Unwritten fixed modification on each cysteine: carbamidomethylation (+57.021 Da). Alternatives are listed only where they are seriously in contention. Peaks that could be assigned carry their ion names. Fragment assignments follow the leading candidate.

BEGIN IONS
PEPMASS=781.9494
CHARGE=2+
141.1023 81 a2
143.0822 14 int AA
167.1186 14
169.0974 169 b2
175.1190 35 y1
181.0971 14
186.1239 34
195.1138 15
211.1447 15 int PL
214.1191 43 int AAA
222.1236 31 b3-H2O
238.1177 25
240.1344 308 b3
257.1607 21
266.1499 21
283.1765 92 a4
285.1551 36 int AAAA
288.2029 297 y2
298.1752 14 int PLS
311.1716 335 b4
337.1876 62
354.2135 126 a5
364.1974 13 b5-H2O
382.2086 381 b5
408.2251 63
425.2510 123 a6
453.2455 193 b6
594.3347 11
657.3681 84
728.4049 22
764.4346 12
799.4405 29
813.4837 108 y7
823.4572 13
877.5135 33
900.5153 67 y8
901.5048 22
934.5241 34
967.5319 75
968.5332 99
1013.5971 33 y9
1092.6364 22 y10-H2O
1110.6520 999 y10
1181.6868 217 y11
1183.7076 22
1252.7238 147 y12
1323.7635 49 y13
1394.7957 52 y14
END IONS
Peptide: APAAAAPLSPSLIDLR - very high
Elemental formula: C70H119N19O21; Monoisotopic mass: 1561.8828 Da; Cleavages seen: 10 of 15; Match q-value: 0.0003; Stretches of unproven order: A1-P2, P10-D14

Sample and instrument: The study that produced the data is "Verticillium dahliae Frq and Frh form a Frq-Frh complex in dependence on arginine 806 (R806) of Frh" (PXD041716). This one is from Verticillium dahliae JR2. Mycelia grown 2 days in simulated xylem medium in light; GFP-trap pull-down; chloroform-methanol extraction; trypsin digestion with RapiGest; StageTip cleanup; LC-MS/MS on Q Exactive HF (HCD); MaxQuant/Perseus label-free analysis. Peptides were produced with trypsin as the protease. The mass spectrometer used for acquisition was Q Exactive HF. Fragments with a clear isotope pattern were recalculated as singly charged ions.